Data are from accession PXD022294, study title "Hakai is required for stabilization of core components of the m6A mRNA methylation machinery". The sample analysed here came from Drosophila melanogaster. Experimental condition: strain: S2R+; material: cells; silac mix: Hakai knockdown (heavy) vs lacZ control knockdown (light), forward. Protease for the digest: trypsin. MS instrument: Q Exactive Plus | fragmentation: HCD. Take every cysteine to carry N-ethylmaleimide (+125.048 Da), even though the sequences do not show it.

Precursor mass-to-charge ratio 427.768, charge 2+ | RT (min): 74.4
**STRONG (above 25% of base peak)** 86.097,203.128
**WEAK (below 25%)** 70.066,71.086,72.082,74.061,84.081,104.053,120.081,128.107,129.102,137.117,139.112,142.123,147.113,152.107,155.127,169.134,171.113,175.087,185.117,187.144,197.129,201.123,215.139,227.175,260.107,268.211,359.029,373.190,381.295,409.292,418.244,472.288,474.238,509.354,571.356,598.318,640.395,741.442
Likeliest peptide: LTMQLIK(+8) 99%
PTMs: a heavy SILAC label on K7
Formula: C32[13C]6H71N7[15N]2O10S
Theoretical neutral mass: 853.5187 Da
Bond coverage: 6 of 6
Protein: Protein Peter pan (ppan, Q9VDE5)
Measured neutral mass: 853.521 Da
Order not fixed by the main ion series: none
Assigned peaks:
* 74.06 = immonium T
* 86.10 = immonium L/I
* 104.05 = immonium M
* 137.12 = y1-H2O
* 155.13 = y1
* 187.14 = a2
* 197.13 = b2-H2O
* 215.14 = b2
* 227.18 = internal-LI
* 260.11 = internal-MQ
* 268.21 = y2
* 373.19 = internal-MQL
* 381.30 = y3
* 474.24 = b4
* 509.35 = y4
* 640.40 = y5
* 741.44 = y6